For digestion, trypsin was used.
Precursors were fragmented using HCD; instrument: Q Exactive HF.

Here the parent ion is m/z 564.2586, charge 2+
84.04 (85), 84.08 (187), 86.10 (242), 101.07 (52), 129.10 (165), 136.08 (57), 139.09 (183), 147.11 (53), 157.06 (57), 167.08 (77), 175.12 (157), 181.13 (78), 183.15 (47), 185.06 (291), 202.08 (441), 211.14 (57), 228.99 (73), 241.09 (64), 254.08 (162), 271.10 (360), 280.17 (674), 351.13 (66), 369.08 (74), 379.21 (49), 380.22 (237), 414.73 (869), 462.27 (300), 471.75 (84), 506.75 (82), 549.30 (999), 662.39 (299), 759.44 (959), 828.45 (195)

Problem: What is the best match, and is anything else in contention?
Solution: SNS(+79.97)PLSSSLR
How sure: very strong
Other contenders: n/a

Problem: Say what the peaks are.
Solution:
m/z 86.10: imm(L/I)
m/z 175.12: y1
m/z 183.15: PL-CO internal
m/z 185.06: b2-NH3
m/z 202.08: b2
m/z 211.14: PL internal
m/z 271.10: b3-H3PO4
m/z 369.08: b3
m/z 380.22: y7(2+)
m/z 414.73: y8-H3PO4(2+)
m/z 462.27: y4
m/z 471.75: y9-H3PO4(2+)
m/z 549.30: y5
m/z 759.44: y7
m/z 828.45: y8-H3PO4